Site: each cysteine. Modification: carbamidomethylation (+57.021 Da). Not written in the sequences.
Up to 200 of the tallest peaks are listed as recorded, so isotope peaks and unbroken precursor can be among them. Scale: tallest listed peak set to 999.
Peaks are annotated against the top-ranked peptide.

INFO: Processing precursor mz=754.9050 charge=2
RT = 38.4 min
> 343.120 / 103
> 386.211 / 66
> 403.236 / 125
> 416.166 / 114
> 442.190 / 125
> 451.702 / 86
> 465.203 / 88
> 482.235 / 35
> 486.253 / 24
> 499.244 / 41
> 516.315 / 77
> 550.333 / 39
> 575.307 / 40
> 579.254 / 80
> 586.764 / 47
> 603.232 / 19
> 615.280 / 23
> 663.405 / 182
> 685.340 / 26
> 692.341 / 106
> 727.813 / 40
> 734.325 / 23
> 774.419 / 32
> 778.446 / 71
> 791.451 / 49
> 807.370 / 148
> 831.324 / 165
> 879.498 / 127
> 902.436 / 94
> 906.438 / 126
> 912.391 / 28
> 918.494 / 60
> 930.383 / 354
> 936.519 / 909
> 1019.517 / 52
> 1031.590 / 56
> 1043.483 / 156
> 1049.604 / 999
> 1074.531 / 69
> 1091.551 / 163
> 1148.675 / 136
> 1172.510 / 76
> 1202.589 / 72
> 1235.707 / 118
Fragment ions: [(442.190, "b5-H2O+"), (550.333, "y4+"), (778.446, "y6+"), (879.498, "y7+"), (936.519, "y8+"), (1031.590, "y9-H2O+"), (1049.604, "y9+"), (1148.675, "y10+"), (1235.707, "y11+")]
Possible sequences:
1. DASSVLGTDIVLYR (prob. 99%)
Formula: C66H109N17O23
Calculated monoisotopic mass: 1507.7882 Da
Precursor error: +4.8 ppm
Intensity explained: 46%
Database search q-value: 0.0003
Source protein: Alanine-tRNA ligase, putative (DUF760) (At1g48450, Q9LP80)
Taxon: Arabidopsis thaliana
Order not fixed by the main ion series: D1-S3, D9-I10, V11-R14

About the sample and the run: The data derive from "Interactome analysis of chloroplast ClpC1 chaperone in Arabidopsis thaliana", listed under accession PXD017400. Material from Arabidopsis thaliana was analysed. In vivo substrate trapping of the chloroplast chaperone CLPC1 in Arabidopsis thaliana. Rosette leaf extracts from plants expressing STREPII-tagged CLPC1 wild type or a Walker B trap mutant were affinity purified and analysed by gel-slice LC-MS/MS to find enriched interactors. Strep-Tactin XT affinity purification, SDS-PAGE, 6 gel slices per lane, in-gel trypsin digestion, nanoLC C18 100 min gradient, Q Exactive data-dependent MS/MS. The sample: material: rosette leaf, StrepTactin affinity eluate. Digestion was done with trypsin. Instrument of acquisition: Q Exactive.